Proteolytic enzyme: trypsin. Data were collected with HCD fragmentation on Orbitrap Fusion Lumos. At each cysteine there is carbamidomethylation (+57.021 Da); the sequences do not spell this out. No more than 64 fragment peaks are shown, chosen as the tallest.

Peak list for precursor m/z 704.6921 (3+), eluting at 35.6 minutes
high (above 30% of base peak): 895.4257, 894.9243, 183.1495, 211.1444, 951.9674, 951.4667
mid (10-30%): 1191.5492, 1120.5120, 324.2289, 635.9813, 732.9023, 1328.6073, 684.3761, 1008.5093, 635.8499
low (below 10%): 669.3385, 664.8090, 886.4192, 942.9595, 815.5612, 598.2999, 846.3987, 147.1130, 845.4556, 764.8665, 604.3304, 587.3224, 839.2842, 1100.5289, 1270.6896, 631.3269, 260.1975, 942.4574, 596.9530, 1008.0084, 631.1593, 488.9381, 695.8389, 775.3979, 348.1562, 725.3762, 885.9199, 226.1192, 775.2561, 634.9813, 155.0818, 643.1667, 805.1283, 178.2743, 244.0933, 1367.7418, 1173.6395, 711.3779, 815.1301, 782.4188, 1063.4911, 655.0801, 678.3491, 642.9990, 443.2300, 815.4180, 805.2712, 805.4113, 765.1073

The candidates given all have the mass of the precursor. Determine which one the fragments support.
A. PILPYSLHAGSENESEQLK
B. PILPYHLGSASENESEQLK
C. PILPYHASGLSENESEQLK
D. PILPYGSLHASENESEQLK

Option A. b and y ions that find a matching peak: 15 for A, 11 for B, 11 for C and 11 for D.

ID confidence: 99%
Ion assignments:
* 147.11 = y1+
* 183.15 = a2+
* 211.14 = b2+
* 244.09 = internal EN
* 260.20 = y2+
* 324.23 = b3+
* 348.16 = internal PYS
* 596.95 = y16+++
* 598.30 = internal PYSLH
* 604.33 = y5+
* 664.81 = y12++
* 669.34 = internal PYSLHA
* 764.87 = y14++
* 846.40 = y15++
* 885.92 = y16-H2O++
* 886.42 = y16-NH3++
* 894.92 = y16++
* 895.43 = y16++ iso1
* 942.46 = y17-H2O++
* 942.96 = y17-NH3++
* 951.47 = y17++
* 951.97 = y17++ iso1
* 1008.01 = y18++
* 1008.51 = y18++ iso1
* 1063.49 = y9+
* 1120.51 = y10+
* 1191.55 = y11+
* 1328.61 = y12+